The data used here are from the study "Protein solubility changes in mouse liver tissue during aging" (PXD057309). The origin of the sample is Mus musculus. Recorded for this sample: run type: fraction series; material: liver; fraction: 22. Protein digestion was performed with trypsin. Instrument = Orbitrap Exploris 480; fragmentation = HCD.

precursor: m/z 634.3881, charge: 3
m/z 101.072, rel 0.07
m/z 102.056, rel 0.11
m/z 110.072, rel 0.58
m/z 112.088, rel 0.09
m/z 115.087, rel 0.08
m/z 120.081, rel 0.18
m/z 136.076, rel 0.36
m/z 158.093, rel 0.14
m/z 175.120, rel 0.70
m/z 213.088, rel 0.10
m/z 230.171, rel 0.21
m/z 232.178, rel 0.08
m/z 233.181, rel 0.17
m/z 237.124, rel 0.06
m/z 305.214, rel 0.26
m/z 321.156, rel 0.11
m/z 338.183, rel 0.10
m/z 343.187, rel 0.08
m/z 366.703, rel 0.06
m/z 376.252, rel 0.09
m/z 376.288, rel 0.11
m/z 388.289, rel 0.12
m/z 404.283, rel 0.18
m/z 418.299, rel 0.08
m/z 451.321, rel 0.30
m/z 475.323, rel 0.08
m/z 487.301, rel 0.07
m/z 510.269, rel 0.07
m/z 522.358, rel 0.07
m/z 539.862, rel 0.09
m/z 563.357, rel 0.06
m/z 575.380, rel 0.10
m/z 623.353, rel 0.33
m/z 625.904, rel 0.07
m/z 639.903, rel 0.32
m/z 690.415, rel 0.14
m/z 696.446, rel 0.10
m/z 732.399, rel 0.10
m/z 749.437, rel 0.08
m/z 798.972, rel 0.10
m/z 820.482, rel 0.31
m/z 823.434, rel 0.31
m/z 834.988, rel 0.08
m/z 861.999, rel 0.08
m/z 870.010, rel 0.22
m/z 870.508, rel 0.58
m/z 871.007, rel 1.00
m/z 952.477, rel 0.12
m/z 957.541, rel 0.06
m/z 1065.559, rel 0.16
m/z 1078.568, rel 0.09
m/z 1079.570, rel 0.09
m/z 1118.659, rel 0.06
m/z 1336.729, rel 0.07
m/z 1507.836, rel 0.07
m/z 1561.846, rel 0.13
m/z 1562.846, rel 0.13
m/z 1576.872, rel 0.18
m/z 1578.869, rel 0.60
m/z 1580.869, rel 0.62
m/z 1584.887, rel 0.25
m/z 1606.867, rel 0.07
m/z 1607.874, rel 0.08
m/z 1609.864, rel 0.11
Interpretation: (+304.21)-VK(+304.21)LEAEIATYR (very strong)
Formula: C74[13C]14H147N17[15N]4O24 | Observed mass: 1900.142 Da | Order taken from the database: A8-T9
What each peak is: immonium E = 102.056, immonium R-NH3 = 112.088, immonium Y = 136.076, y1-NH3 = 158.093, y1 = 175.120, whole tag = 305.214, y2-NH3 = 321.156, y2 = 338.183, a1 = 376.288, b1 = 404.283, y4 = 510.269, b4++ = 539.862, b5++ = 575.380, y5 = 623.353, b6++ = 639.903, b7++ = 696.446, y10++ = 749.437, y7 = 823.434, y8 = 952.477, y9 = 1065.559